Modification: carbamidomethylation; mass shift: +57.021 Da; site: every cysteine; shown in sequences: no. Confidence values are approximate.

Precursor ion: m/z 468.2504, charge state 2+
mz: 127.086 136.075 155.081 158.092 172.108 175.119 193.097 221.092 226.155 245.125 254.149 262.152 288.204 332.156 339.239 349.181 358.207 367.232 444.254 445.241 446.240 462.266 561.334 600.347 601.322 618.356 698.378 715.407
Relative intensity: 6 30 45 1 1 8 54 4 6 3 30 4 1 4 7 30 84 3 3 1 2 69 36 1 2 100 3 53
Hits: {"GYPGVLSSR": 0.99}
Mods: none
Error: -1.0 ppm
Intensity explained: 97%
Bond coverage: 7 of 8
Protein: Retinaldehyde-binding protein 1 (RLBP1, P12271)
Location: 143-151
Organism: Homo sapiens
Precursor neutral mass: 934.486 Da
Order not fixed by the main ion series: G1-Y2
Explained peaks: 175.119 [y1 +R], 262.152 [y2 +S], 349.181 [y3 +S], 462.266 [y4 +L], 561.334 [y5 +V], 618.356 [y6 +G], 715.407 [y7 +P], 358.207 [y7^2+], 221.092 [b2 +GY], 158.092 [y1-NH3], 245.125 [y2-NH3], 332.156 [y3-NH3], 444.254 [y4-H2O], 445.241 [y4-NH3], 600.347 [y6-H2O], 698.378 [y7-NH3], 193.097 [a2], 127.086 [int. PG-CO], 155.081 [int. PG], 254.149 [int. PGV], 367.232 [int. PGVL], 136.075 [imm Y]

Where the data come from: The sample was prepared from Homo sapiens. Ions fragmented via HCD.